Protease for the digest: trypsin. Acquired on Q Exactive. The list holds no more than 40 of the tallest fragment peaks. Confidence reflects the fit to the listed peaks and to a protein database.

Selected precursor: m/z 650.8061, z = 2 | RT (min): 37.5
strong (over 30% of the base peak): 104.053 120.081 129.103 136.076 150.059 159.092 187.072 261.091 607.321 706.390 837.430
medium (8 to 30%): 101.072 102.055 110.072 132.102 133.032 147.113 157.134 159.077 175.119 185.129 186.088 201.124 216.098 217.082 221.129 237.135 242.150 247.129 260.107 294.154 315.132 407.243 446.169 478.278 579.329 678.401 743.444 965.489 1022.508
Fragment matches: b_7 at 706.390 | b_6 at 607.321 | y_1 at 150.059 | Imm-M at 104.053 | internal GE at 187.072 | y_2-H2O at 261.091 | b_8 at 837.430 | Imm-H at 110.072 | Imm-E at 102.055 | b_2 at 237.135 | Imm-Q at 101.072 | internal GE-CO at 159.077 | internal MQ at 260.107 | b_5 at 478.278 | internal LA at 185.129 | internal QG at 186.088 | b_3 at 294.154 | b_4 at 407.243 | y_4-H2O at 446.169 | internal LA-CO at 157.134 | b_10 at 1022.508 | b_9 at 965.489 | internal QGE at 315.132 | internal GLA at 242.150 | a_6 at 579.329
Peptide: VHGLAEVMQGEM (confidence 0.99)
Precursor error: +1.9 ppm
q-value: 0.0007
Measured neutral mass: 1299.598 Da
Stretches of unproven order: V1-H2